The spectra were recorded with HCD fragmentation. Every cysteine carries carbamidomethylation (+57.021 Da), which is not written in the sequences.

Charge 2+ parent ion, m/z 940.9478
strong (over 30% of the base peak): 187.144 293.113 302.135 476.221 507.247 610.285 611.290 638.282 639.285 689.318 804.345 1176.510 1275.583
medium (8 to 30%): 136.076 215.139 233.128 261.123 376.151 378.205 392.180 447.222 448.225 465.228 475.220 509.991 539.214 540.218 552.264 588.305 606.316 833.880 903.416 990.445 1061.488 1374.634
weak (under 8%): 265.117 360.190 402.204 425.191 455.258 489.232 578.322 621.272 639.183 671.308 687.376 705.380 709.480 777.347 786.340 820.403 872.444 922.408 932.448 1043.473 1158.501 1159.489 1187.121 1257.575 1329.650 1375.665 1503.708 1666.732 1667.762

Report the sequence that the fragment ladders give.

The uncharged mass of the precursor at m/z 940.9478 (2+) is 1879.881 Da.

Start at 19.018 (water plus a proton) and follow the y series from the C-terminus:
y(n) 465.228: +446.210 = a gap, left open
y(n) 552.264: +87.036 = S
y(n) 689.318: +137.054 = H
y(n) 804.345: +115.027 = tentatively D
y(n) 903.416: +99.071 = V
y(n) 990.445: +87.029 = S
y(n) 1061.488: +71.043 = A
y(n) 1176.510: +115.022 = D
y(n) 1275.583: +99.073 = V
y(n) 1374.634: +99.051 = V
y(n) 1666.732: +292.098 = possibly E + Y (order not shown)
From the end of the y ladder to the whole peptide (MH+): 214.16 = a gap, left open

b ions: N-terminus first, starting mass one proton (1.007):
b2 215.139: +214.132 = possibly L/I + T (order not shown)
b3 378.205: +163.066 = Y
b4 507.247: +129.042 = E
b5 606.316: +99.069 = V
b6 705.380: +99.064 = V
b7 820.403: +115.023 = D
b(n) 1503.708: +683.305 = a gap, left open
Gap between the last b ion and the whole peptide (MH+, less water): 359.17 = a gap, left open

From b 1503.708, y 465.228 and the neutral mass: 87.04 = S

What the steps support is (214.132 Da)YEVVDASV(115.027 Da)HSS(359.17 Da); they leave the rest open.

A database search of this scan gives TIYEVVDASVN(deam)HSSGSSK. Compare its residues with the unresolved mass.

214.132 Da is TI, whose residues add up to 214.132.
115.027 Da is N(deam), whose residues add up to 115.027.
359.17 Da is GSSK, whose residues add up to 359.180.
Peptide mass: 1879.880 Da (calculated).

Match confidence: high
Fragment ions: Y immonium at 136.076, a2 at 187.144, b2 at 215.139, int YE-CO at 265.117, int YE at 293.113, int SVN(deam) at 302.135, b3-H2O at 360.190, b3 at 378.205, int YEV at 392.180, y5-H2O at 447.222, y5 at 465.228, b4-H2O at 489.232, b4 at 507.247, y6 at 552.264, b5-H2O at 588.305, b5 at 606.316, y13 2+ at 638.282, y7-H2O at 671.308, b6-H2O at 687.376, y7 at 689.318, b6 at 705.380, y8-H2O at 786.340, y8 at 804.345, b7 at 820.403, y16 2+ at 833.880, y9 at 903.416, precursor-NH3 2+ at 932.448, y10 at 990.445, y11-H2O at 1043.473, y11 at 1061.488, y12-H2O at 1158.501, y12-NH3 at 1159.489, y12 at 1176.510, y13-H2O at 1257.575, y13 at 1275.583, b12 at 1329.650, y14 at 1374.634, b14 at 1503.708, y16 at 1666.732